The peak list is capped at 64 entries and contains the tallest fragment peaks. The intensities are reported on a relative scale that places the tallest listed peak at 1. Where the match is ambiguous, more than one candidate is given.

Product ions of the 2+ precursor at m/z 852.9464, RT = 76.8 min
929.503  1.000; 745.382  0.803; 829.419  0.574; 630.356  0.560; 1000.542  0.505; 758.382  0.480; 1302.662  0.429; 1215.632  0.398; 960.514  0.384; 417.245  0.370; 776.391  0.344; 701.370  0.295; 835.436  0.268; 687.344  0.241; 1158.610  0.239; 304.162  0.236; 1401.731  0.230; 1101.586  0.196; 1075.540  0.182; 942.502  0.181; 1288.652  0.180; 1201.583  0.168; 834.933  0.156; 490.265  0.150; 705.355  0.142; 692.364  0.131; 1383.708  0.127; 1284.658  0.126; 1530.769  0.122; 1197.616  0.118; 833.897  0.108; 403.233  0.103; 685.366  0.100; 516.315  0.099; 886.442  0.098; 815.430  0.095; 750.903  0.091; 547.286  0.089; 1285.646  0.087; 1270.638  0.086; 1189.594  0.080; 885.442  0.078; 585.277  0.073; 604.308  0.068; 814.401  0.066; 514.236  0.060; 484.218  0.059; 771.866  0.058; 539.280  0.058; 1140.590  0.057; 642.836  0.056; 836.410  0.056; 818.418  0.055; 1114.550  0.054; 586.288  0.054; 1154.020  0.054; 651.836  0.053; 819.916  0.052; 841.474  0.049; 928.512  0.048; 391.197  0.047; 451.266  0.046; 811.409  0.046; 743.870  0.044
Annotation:
- 417.245: y3+ +IER
- 516.315: y4+ +V
- 630.356: y5+ +N
- 745.382: y6+ +D
- 929.503: y8+ +AL
- 1000.542: y9+ +A
- 1101.586: y10+ +T
- 1158.610: y11+ +G
- 1215.632: y12+ +G
- 1302.662: y13+ +S
- 651.836: y13++
- 701.370: y14++ +V
- 750.903: y15++ +V
- 304.162: b3+ +GFV
- 403.233: b4+ +V
- 490.265: b5+ +S
- 547.286: b6+ +G
- 604.308: b7+ +G
- 705.355: b8+ +T
- 776.391: b9+ +A
- 960.514: b11+ +AL
- 1075.540: b12+ +D
- 1189.594: b13+ +N
- 1288.652: b14+ +V
- 1401.731: b15+ +I
- 1530.769: b16+ +E
- 1140.590: y11-H2O+
- 1197.616: y12-H2O+
- 1284.658: y13-H2O+
- 1285.646: y13-NH3+
- 642.836: y13-H2O++
- 692.364: y14-H2O++
- 815.430: y16-H2O++
- 687.344: b8-H2O+
- 758.382: b9-H2O+
- 829.419: b10-H2O+
- 942.502: b11-H2O+
- 1270.638: b14-H2O+
Proposed sequence: GFVVSGGTAALDNVIER
Match probability: 99%
Not ruled out: none
Modifications: none; Elemental formula: C74H121N21O25; Error: -3.5 ppm; Cleavages seen: 14 of 16; Order not fixed by the main ion series: G1-F2, A10-L11

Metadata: Protease for the digest: trypsin. Recorded with CID fragmentation (instrument: LTQ Orbitrap Velos).